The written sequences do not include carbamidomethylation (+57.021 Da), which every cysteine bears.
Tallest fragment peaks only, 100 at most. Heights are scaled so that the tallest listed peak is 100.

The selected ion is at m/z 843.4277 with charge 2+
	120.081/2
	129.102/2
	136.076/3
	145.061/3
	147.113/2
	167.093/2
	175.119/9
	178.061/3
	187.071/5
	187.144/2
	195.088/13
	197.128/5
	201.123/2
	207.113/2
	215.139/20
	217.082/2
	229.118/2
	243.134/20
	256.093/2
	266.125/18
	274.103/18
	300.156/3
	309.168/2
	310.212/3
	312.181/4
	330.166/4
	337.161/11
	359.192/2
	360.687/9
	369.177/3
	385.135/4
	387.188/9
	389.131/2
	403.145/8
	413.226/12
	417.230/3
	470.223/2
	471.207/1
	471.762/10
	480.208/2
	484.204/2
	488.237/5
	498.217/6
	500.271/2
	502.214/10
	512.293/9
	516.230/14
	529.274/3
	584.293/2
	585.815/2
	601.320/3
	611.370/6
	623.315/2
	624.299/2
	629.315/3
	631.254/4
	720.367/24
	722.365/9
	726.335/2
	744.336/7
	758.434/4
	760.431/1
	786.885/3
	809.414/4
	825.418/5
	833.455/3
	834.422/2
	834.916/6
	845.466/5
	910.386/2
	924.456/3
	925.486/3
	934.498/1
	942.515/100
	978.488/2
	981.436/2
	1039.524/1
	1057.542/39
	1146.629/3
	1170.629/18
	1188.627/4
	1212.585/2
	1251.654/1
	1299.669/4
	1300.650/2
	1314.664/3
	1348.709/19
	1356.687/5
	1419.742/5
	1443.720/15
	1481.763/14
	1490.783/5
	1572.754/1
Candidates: unknown
Observed mass: 1684.841 Da

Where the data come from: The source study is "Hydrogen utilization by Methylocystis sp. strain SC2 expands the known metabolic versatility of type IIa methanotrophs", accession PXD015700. Organism(s): Methylocystis hydrogenophila. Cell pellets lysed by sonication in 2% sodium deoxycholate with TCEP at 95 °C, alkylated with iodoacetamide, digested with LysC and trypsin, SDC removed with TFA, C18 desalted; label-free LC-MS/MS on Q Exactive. Sample conditions: strain: SC2; material: cells. Cleavage enzyme: trypsin. Spectra were acquired on Q Exactive.